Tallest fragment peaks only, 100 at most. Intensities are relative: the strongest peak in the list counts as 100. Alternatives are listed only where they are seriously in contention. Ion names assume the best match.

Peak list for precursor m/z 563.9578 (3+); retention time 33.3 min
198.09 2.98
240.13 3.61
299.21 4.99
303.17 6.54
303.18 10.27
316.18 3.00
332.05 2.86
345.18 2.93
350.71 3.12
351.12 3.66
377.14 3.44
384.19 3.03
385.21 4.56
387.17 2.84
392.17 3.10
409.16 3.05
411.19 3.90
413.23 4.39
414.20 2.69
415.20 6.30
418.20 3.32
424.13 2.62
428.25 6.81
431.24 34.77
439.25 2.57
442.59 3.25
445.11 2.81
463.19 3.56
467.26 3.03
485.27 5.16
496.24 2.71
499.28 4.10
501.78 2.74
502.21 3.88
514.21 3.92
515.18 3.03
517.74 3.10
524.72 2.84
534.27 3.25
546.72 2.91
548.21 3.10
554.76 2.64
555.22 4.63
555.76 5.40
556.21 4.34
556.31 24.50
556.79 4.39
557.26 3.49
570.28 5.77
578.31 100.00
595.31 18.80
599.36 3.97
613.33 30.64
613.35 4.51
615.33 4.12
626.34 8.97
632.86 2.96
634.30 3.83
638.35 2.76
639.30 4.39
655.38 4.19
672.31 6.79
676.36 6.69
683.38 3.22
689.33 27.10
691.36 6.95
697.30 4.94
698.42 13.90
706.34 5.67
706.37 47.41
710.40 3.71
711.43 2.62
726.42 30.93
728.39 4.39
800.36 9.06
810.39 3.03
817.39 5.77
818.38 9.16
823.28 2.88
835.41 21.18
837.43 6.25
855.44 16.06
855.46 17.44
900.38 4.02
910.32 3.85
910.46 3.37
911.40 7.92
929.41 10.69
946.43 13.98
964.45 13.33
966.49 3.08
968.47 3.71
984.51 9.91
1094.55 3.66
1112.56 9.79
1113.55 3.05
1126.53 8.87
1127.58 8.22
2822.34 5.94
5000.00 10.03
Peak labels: y(3) (303.18) | y(4) (431.24) | y(5) (578.31) | y(6) (706.37) | y(7) (835.41) | y(7)(2+) (418.20) | y(8) (964.45) | b(3) (299.21) | b(4) (428.25) | b(5) (556.31) | b(6) (613.33) | b(7) (726.42) | b(8) (855.46) | b(9) (984.51) | b(10) (1112.56) | b(10)(2+) (556.79) | y(4)-H2O (413.23) | y(6)-NH3 (689.33) | y(7)-H2O (817.39) | y(7)-NH3 (818.38) | y(8)-H2O (946.43) | b(6)-H2O (595.31) | b(8)-H2O (837.43) | b(9)-H2O (966.49) | b(10)-H2O (1094.55) | a(7) (698.42) | VEQG internal (414.20)
Peptide call: AKVEQGLEEQFQAGR (prob. 0.99)
Formula: C72H116N22O25 | Matched intensity: 59% | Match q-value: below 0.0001 | Observed mass: 1688.852 Da

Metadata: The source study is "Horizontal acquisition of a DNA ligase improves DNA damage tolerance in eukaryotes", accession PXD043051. Biological source: Adineta vaga. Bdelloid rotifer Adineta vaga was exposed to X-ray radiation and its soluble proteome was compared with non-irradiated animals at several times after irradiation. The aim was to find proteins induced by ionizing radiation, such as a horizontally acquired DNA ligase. The sample: material: whole animal soluble protein extract. The enzyme used for digestion was trypsin. Source instrument: timsTOF Pro.